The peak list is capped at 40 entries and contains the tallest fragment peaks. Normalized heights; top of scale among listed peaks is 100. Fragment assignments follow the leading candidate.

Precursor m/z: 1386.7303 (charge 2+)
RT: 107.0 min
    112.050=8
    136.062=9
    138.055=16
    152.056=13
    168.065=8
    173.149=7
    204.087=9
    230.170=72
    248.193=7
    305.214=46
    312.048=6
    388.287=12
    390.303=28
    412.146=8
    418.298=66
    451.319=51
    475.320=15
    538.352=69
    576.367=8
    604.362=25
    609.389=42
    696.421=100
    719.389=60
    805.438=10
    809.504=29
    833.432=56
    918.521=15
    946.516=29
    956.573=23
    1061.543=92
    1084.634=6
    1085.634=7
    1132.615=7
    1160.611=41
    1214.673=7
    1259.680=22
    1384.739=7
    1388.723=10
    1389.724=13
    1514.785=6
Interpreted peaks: y(1) +K(+304.21) 451.32, y(2) +S 538.35, y(3) +A 609.39, y(4) +S 696.42, y(5) +I 809.50, y(6) +F 956.57, y(7) +Q 1084.63, y(10) +GNE 1384.74, b(1) +(+304.21)-L 418.30, b(2) +G 475.32, b(3) +E 604.36, b(4) +D 719.39, b(5) +N 833.43, b(6) +I 946.52, b(7) +N(+0.98) 1061.54, b(8) +V 1160.61, b(9) +V 1259.68, b(10) +E 1388.72, a(1) 390.30, a(3) 576.37, a(5) 805.44, a(6) 918.52, a(8) 1132.62, intact tag 305.21, y(7) isotope 1085.63, b(10) isotope 1389.72
Peptide matches:
1. (+304.21)-LGEDNIN(+0.98)VVEGNEQFISASK(+304.21)	99%
Modified residues: a TMTpro tag on the N-terminus, deamidation on N7 and a TMTpro tag on K20
Molecular formula: C108[13C]14H196N26[15N]4O42
Monoisotopic mass: 2771.4474 Da
Precursor mass error: -0.5 ppm
Bond coverage: 17 of 19
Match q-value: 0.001
From protein: Serine protease 1 (PRSS1, P00760)
Location: 73-92
Taxon: Bos taurus

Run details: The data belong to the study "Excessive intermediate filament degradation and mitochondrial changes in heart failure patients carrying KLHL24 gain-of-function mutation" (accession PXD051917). The sample originates from Homo sapiens. Proteolytic enzyme: trypsin. The instrument was Orbitrap Exploris 480, and the fragmentation method was HCD.